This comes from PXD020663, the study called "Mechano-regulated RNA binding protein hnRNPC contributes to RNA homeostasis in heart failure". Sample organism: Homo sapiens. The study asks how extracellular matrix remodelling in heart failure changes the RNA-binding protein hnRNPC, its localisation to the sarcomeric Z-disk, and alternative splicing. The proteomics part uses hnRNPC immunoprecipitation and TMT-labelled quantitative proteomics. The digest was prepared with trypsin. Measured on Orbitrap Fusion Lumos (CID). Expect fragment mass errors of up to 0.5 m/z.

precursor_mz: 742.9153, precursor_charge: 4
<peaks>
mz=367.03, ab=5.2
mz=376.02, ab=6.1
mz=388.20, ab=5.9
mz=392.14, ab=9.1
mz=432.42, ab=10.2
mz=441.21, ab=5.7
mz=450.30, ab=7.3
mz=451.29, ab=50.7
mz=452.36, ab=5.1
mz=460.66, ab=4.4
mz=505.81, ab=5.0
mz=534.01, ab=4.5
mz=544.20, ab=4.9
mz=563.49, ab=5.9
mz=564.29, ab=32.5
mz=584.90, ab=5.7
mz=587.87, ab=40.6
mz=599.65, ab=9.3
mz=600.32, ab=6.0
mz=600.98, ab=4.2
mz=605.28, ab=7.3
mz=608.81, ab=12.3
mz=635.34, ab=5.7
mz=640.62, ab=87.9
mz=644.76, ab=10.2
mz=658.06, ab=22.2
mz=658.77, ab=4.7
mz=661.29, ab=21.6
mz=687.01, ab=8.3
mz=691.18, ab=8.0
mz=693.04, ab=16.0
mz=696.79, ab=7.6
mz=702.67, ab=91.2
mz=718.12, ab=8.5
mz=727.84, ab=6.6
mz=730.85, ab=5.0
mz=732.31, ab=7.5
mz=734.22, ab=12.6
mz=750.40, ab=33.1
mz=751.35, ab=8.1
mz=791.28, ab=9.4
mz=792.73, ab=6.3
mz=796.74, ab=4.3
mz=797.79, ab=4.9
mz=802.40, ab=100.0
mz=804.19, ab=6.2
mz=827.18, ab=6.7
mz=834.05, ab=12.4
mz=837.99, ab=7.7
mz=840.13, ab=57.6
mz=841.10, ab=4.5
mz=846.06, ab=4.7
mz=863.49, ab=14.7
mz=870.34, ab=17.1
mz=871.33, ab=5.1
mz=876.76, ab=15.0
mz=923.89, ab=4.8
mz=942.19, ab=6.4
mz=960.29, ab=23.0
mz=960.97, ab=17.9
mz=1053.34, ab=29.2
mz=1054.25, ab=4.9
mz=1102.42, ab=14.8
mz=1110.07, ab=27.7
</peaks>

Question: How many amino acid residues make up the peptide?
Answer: Residues: 17.

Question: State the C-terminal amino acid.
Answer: Lysine, written K.

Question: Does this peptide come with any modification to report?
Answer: Yes, it has a TMTpro tag on the N-terminus, a TMTpro tag on K12 and a TMTpro tag on K17.

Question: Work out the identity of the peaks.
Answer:
  451.29 y1 +K[+304.2071]
  564.29 y2 +L
  750.40 y3 +W
  863.49 y4 +I
  432.42 y4^2
  608.81 b8^2
  687.01 b10^2 +VG
  960.29 b12^2 +DK[+304.2071]
  1053.34 b13^2 +W
  1110.07 b14^2 +I
  691.18 b4-H2O
  599.65 b8-H2O^2
  452.36 y1 13C
  751.35 y3 13C

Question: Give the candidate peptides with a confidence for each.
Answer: [+304.2071]-YSPGYNTEVGDK[+304.2071]WIWLK[+304.2071]
Assignment confidence: near certain

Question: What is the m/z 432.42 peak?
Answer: What appears at m/z 432.42 is y4^2, namely the last 4 residues (IWLK), charge 2+.

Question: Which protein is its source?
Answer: NADH dehydrogenase [ubiquinone] 1 alpha subcomplex subunit 10, mitochondrial (NDUFA10, O95299), residues 339 to 355.